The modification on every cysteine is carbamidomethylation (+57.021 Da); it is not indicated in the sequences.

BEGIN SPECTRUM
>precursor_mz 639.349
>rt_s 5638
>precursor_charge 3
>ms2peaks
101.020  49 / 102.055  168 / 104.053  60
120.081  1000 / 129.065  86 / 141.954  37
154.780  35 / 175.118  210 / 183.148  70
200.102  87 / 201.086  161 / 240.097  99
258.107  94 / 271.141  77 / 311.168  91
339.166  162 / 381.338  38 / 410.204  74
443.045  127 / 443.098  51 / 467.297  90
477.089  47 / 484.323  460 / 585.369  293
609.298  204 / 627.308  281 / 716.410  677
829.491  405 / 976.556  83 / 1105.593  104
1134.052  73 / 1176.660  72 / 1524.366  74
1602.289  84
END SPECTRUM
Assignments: 120.081 (imm(F)); 716.410 (y6); 484.323 (y4); 829.491 (y7); 585.369 (y5); 627.308 (b6); 175.118 (y1); 609.298 (b6-H2O); 102.055 (a1); 339.166 (b3-H2O); 201.086 (internal AE); 1105.593 (y9); 240.097 (b2-H2O); 258.107 (b2); 467.297 (y4-NH3); 200.102 (internal AQ); 976.556 (y8); 271.141 (internal AQA); 410.204 (b4-H2O); 104.053 (imm(M))
Candidate: EQVAQAIAEFLMTPIVR
Match probability: 0.99
Backbone bonds with an ion: 9 of 16; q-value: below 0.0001; Protein match: Cyclic nucleotide-binding domain-containing protein (HMPREF9195_01483, A0AA87TEU2); Observed mass: 1915.025 Da

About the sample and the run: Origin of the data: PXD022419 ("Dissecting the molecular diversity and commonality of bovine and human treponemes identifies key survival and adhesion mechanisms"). The sample: material: cell pellet. Proteolytic enzyme: trypsin. Spectrometer: Q Exactive.